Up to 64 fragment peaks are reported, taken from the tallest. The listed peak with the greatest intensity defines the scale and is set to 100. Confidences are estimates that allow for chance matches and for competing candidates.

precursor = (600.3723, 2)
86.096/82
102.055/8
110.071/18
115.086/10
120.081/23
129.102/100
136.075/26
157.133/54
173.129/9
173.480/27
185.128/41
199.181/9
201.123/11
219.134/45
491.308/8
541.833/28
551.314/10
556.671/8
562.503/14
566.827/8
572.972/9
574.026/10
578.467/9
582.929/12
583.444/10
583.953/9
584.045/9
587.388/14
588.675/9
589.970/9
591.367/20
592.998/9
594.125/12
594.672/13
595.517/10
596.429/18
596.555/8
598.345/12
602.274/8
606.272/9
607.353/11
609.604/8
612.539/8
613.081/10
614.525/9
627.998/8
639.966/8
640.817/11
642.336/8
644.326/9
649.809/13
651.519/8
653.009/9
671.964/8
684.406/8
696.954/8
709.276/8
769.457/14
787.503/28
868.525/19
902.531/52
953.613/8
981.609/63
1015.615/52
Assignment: ALLDSLRVLTV
Estimated confidence: 99%
Modifications: none; Chemical formula: C54H98N14O16; Calculated mass: 1198.7285 Da; Precursor error: +1.3 ppm; Backbone bonds with an ion: 8 of 10; Protein: WD repeat and FYVE domain-containing protein 3 (WDFY3, Q8IZQ1); Protein's organism: Homo sapiens; Observed mass: 1198.730 Da; Order not shown by the fragments: A1-L2, S5-L6
Labelled peaks: Imm-L/I at 86.10; b9 at 981.61; a2 at 157.13; y8 at 902.53; y9 at 1015.62; y2 at 219.13; b2 at 185.13; b10²⁺ at 541.83; y7 at 787.50; prec-H2O²⁺ at 591.37; b8 at 868.53; b7 at 769.46; y5 at 587.39; y2-H2O at 201.12; a9 at 953.61; b9²⁺ at 491.31

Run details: The sample was prepared from Homo sapiens. Experimental condition: run type: fraction series; strain: SK-N-MC expressing HLA-A*02:01; material: cells; health: Ewing sarcoma; treatment: interferon gamma; dose: 100 IU/mL; time: 24 h; extract: HLA class I peptides (bb7.2 immunoprecipitation); fraction: 7. No protease was added before measurement. Note that the data were acquired on Orbitrap Fusion with HCD fragmentation.